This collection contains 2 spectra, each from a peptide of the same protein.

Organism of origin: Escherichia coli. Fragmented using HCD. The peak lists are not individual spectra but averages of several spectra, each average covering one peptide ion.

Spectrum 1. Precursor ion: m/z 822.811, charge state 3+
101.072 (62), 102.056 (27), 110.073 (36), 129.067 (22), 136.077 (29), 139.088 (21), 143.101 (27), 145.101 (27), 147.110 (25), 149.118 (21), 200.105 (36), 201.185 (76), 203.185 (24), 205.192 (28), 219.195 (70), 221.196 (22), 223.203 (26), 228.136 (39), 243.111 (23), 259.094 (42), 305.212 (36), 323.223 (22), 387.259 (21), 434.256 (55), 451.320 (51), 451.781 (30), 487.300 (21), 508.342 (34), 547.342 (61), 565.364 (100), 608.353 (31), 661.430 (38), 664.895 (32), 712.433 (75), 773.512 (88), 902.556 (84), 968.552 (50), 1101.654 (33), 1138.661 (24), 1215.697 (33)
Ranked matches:
1) [+304.2054]-ELLIEAQNLGLGAQFGGK[+304.2054]	confident
Assignments: 451.320 (y1), 508.342 (y2), 565.364 (y3), 712.433 (y4), 968.552 (y7), 1138.661 (y9), 434.256 (b1), 547.342 (b2), 773.512 (b4), 902.556 (b5), 1101.654 (b7), 1215.697 (b8), 129.067 (internal GA), 200.105 (internal AQ), 228.136 (internal NL), 243.111 (internal QN), 101.072 (imm Q), 102.056 (imm E), 305.212 (intact tag)

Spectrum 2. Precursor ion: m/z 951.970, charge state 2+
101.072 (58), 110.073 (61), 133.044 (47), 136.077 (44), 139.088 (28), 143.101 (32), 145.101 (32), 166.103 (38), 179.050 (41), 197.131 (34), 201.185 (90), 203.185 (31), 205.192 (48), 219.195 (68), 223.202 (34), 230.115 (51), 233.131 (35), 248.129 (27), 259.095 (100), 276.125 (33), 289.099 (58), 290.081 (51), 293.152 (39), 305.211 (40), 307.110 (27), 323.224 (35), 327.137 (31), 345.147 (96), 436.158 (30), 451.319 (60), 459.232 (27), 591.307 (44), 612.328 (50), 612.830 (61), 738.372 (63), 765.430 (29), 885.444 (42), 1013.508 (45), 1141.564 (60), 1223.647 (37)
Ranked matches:
1) [+304.2054]-GNDFFQQIQLTQC[+57.0215]	confident
Assignments: 179.050 (y1), 307.110 (y2), 591.307 (b3), 738.372 (b4), 885.444 (b5), 1013.508 (b6), 1141.564 (b7), 289.099 (y2-18), 290.081 (y2-17), 101.072 (imm Q), 133.044 (imm C(cam)), 305.211 (intact tag)

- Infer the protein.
  Fumarate hydratase class I, aerobic (fumA, P0AC33).

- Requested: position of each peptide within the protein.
  ELLIEAQNLGLGAQFGGK (275-292), GNDFFQQIQLTQC (531-543).

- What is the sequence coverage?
  In residues: 31 of 548, or 6%.